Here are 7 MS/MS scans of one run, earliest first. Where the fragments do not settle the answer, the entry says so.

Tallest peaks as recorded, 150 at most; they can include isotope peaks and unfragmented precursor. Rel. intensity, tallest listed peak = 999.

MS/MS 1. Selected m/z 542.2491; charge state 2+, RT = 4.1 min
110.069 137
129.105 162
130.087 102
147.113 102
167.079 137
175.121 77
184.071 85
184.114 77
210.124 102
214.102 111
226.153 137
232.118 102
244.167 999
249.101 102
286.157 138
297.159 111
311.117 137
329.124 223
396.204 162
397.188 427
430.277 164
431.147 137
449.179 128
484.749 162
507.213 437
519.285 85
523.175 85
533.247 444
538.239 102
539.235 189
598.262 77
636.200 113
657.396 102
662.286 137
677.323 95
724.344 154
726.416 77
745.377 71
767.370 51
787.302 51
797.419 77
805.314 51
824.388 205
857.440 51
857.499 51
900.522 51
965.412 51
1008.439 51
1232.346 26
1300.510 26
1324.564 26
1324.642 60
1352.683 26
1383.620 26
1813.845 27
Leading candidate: QMS(ph)INSVPK
Match confidence: strong
Competing matches: none in contention
Molecular formula: C42H75N12O17PS
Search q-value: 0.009
Identified fragments:
y1-NH3 130.087
y1 147.113
y2-H2O 226.153
y2 244.167
b3-H3PO4 329.124
parent-H2O^2+ 533.247
y6 657.396
y7-H3PO4 726.416
y7 824.388
y8-H3PO4 857.440

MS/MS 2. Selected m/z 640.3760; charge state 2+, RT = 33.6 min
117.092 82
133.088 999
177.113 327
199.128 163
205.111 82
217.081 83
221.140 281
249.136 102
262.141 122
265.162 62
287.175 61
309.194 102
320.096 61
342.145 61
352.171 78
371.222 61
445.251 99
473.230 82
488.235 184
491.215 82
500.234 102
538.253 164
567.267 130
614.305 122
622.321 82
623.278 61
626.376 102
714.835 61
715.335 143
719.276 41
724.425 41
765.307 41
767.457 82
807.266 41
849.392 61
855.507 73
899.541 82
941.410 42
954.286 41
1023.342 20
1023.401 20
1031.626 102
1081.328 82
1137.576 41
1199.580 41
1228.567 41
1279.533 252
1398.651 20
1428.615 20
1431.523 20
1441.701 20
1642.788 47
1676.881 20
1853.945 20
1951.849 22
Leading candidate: unassigned

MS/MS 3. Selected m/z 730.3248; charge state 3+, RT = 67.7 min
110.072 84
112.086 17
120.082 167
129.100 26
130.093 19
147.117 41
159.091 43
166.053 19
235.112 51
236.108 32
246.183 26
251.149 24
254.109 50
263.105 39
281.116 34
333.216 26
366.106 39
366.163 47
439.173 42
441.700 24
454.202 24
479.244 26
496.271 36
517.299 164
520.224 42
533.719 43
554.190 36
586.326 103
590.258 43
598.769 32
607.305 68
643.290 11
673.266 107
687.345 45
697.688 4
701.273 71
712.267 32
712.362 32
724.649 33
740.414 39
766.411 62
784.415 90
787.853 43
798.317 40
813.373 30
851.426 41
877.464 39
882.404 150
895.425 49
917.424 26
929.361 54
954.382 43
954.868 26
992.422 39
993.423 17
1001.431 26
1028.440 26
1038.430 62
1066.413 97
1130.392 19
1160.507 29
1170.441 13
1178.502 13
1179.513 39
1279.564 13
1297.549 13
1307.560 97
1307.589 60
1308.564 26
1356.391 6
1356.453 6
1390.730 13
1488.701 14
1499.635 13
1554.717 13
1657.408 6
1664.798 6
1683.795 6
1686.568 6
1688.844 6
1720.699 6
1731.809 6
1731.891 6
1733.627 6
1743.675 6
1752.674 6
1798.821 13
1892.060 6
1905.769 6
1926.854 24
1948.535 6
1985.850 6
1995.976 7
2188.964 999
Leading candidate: FDWDHPMHLQPTS(ph)PSSVK
Match confidence: strong
Competing matches: none in contention
Molecular formula: C95H138N25O31PS
Identified fragments:
imm. H 110.072
imm. F 120.082
imm. W 159.091
a2 235.112
y2 246.183
b2 263.105
y3 333.216
int(PTS(ph)) 366.106
int(HPM) 366.163
int(WDH) 439.173
y8^2+ 441.700
int(PMHL) 479.244
y5 517.299
b8^2+ 533.719
y6-H3PO4 586.326
b9^2+ 590.258
int(PMHLQ) 607.305
b5 701.273
parent-NH3^3+ 724.649
y8-H3PO4 784.415
b13-H3PO4^2+ 787.853
b6 798.317
y14^2+ 813.373
y8 882.404
b7 929.361
a8 1038.430
b8 1066.413
b9 1179.513
a10 1279.564
b10 1307.560
b10 isotope 1308.564
y13-H3PO4 1390.730
y13 1488.701
b14-NH3 1752.674
y16 1926.854
parent 2188.964

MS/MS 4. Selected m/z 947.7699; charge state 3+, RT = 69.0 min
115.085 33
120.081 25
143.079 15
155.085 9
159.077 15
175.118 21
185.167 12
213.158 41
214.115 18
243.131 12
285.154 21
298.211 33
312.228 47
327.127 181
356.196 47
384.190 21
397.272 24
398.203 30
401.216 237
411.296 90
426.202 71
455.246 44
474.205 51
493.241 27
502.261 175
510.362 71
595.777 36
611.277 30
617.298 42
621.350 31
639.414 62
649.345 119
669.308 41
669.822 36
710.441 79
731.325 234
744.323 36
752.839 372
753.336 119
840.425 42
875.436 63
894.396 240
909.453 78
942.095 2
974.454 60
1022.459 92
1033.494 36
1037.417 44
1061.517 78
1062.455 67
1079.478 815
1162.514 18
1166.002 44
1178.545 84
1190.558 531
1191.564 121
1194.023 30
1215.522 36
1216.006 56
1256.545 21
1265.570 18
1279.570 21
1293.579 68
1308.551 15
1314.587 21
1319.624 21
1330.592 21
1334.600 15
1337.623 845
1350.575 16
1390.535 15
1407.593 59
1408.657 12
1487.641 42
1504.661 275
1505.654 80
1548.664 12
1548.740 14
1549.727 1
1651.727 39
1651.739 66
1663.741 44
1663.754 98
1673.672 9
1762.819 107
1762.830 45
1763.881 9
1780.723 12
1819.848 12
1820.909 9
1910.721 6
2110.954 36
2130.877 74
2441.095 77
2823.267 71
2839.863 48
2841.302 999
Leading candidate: AAAAAVGHPEWEFPNDVGQYNDTPER
Match confidence: very strong
Competing matches: none in contention
Molecular formula: C125H177N35O42
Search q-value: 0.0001
Identified fragments:
a2 115.085
imm. F 120.081
b2 143.079
y1 175.118
b3 214.115
b4 285.154
int(PND) 327.127
b5 356.196
y3-NH3 384.190
y3 401.216
int(PNDV) 426.202
y4 502.261
b12^2+ 595.777
int(PNDVGQ) 611.277
y5 617.298
a8 621.350
b8 649.345
b13^2+ 669.308
y6 731.325
y13-NH3^2+ 744.323
y13^2+ 752.839
y13^2+ isotope 753.336
b10 875.436
y7 894.396
parent-NH3^3+ 942.095
b19^2+ 974.454
y8 1022.459
b11 1061.517
y9-NH3 1062.455
y9 1079.478
y10 1178.545
b12 1190.558
b12 isotope 1191.564
y20^2+ 1194.023
y11 1293.579
y23^2+ 1314.587
b13-H2O 1319.624
b13 1337.623
y12 1407.593
y13-NH3 1487.641
y13 1504.661
y13 isotope 1505.654
b15 1548.740
y14 1651.739
b16 1663.754
b17 1762.819
b18 1819.848
b20 2110.954
b23 2441.095
parent 2841.302

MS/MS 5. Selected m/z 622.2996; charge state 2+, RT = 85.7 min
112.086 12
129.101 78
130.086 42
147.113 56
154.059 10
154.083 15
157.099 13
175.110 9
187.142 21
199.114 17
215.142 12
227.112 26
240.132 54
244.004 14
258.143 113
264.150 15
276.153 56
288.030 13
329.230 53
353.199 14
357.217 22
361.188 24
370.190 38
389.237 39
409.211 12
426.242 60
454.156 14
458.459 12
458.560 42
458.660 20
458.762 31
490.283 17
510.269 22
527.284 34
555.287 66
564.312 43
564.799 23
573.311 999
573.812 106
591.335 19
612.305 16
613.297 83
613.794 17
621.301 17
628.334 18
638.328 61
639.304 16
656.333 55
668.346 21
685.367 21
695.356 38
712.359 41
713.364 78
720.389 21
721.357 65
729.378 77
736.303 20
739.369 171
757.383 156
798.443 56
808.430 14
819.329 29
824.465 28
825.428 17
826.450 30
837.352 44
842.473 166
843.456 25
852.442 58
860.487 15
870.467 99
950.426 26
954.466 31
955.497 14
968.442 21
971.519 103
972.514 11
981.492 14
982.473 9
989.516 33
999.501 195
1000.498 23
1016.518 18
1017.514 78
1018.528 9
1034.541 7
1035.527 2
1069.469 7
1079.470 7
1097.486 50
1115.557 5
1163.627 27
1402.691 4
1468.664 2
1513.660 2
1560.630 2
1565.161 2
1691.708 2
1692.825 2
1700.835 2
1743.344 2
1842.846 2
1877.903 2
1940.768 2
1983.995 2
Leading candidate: RSIS(ph)ETTLEK
Match confidence: strong
Competing matches: RS(ph)ISETTLEK, very weak
The site of the modification is ambiguous.
Molecular formula: C48H87N14O22P
Identified fragments, assuming the first:
imm. R-NH3 112.086
y1-H2O 129.101
y1-NH3 130.086
y1 147.113
b2-NH3 227.112
y2-H2O 258.143
y2 276.153
a3 329.230
b3 357.217
y3 389.237
b4-H3PO4 426.242
y4 490.283
b5-H3PO4 555.287
parent-H3PO4^2+ 573.311
parent-H3PO4^2+ isotope 573.812
y5 591.335
parent-H2O^2+ 613.297
parent-H2O^2+ isotope 613.794
b6-H3PO4 656.333
y6 720.389
b6-H2O 736.303
b7-H3PO4 757.383
b7-H2O 837.352
b8-H3PO4 870.467
b8-H2O 950.426
b8 968.442
y9-H3PO4 989.516
b9-H3PO4 999.501
b9-H3PO4 isotope 1000.498
y9-H2O 1069.469
b9-H2O 1079.470
b9 1097.486

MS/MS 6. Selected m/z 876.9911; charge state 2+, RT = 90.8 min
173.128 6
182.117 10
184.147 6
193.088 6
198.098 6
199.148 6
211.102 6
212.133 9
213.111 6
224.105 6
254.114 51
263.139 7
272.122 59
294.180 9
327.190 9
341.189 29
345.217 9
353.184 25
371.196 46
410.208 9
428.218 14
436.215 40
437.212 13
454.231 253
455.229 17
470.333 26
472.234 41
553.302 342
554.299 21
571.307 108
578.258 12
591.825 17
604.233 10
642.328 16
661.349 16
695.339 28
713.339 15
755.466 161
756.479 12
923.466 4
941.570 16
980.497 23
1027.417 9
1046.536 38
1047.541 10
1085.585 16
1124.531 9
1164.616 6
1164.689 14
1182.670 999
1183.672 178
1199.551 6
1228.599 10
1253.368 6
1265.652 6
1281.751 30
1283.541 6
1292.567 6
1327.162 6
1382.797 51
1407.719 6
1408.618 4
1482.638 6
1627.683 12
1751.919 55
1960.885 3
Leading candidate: (ac)-AGTVTVPGSSVPSTPLLK
Match confidence: strong
Competing matches: none in contention
Molecular formula: C78H133N19O26
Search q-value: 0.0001
Identified fragments:
b3-H2O 254.114
b3 272.122
b4-H2O 353.184
b4 371.196
b5-H2O 454.231
y4 470.333
b5 472.234
b6-H2O 553.302
b6 571.307
y7 755.466
y9 941.570
b11-H2O 980.497
y12 1182.670
y12 isotope 1183.672
b14-H2O 1265.652
y13 1281.751
y14 1382.797

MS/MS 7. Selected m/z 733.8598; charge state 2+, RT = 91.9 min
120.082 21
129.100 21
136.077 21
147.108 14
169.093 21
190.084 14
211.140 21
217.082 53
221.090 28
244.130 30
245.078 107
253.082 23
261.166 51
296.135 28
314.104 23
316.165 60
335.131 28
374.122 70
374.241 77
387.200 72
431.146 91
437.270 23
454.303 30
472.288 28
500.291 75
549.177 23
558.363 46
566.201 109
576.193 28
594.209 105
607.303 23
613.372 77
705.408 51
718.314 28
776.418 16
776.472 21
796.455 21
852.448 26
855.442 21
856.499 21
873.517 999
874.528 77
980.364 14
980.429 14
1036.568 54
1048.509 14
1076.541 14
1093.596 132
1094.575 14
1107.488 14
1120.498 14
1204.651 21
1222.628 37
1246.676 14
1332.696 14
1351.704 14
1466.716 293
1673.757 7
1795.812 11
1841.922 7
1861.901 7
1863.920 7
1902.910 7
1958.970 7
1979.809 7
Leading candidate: DEEGYPAFALINK
Match confidence: very strong
Competing matches: none in contention
Molecular formula: C67H99N15O22
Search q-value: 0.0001
Identified fragments:
imm. F 120.082
imm. Y 136.077
a2 217.082
y2-NH3 244.130
b2 245.078
int(PAF) 316.165
b3 374.122
y3 374.241
b4 431.146
y8^2+ 437.270
int(PAFAL) 500.291
y5 558.363
b5-H2O 576.193
b5 594.209
int(PAFALI) 613.372
y7 776.472
y8-NH3 856.499
y8 873.517
y8 isotope 874.528
y9 1036.568
y10 1093.596
y11-H2O 1204.651
y11 1222.628
y12 1351.704
parent 1466.716

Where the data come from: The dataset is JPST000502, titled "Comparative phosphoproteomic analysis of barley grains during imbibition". Embryos from imbibed half-grains were extracted in 8 M urea, digested with Lys-C and trypsin, and SDB-XC desalted. Phosphopeptides were enriched by HAMMOC titania tips and analysed by LC-MS/MS on a TripleTOF 5600. Sample details: organism: Hordeum vulgare; strain: Golden Promise; material: embryo; extract: phosphopeptide enrichment (HAMMOC, titania). Enzymatic digestion was performed using trypsin. Recorded on TripleTOF 5600.